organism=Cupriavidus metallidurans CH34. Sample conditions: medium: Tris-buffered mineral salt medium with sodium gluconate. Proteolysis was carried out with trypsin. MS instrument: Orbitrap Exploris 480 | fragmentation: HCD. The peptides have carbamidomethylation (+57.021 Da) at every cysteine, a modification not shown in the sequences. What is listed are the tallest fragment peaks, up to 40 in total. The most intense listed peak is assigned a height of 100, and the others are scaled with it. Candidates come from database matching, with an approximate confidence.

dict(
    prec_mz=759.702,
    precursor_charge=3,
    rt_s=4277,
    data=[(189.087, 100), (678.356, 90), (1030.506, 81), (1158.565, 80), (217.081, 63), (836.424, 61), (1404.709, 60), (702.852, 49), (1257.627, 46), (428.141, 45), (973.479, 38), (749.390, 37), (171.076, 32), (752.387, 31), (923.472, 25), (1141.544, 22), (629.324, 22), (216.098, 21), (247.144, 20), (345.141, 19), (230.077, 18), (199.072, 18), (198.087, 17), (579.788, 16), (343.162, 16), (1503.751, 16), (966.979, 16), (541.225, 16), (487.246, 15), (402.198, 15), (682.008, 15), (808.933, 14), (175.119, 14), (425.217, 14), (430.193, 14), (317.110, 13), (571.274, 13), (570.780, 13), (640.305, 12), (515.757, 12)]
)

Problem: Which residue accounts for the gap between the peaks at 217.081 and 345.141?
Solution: Difference 128.060, in line with glutamine (Q) (residue mass 128.059).

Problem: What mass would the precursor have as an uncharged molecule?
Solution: With 1.00728 as the proton mass, (m/z − 1.00728) × 3 = 2276.084 Da.

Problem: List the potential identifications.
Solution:
1) SEQSGGDLVFVQGHSAPGVYSR	0.99

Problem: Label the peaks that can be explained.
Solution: {"175.119": "y1", "189.087": "a2", "198.087": "int QS-H2O", "199.072": "b2-H2O", "216.098": "int QS", "217.081": "b2", "230.077": "int GGD", "247.144": "int VF", "317.110": "int SGGD", "343.162": "int GGDL", "345.141": "b3", "425.217": "y3", "487.246": "y9++", "515.757": "y10++", "570.780": "y11-H2O++", "571.274": "y11-NH3++", "579.788": "y11++", "629.324": "y12++", "678.356": "y6", "702.852": "y13++", "749.390": "y7", "752.387": "y14++", "808.933": "y15++", "836.424": "y8", "923.472": "y18++", "966.979": "y19++", "973.479": "y9", "1030.506": "y10", "1141.544": "y11-NH3", "1158.565": "y11", "1257.627": "y12", "1404.709": "y13", "1503.751": "y14"}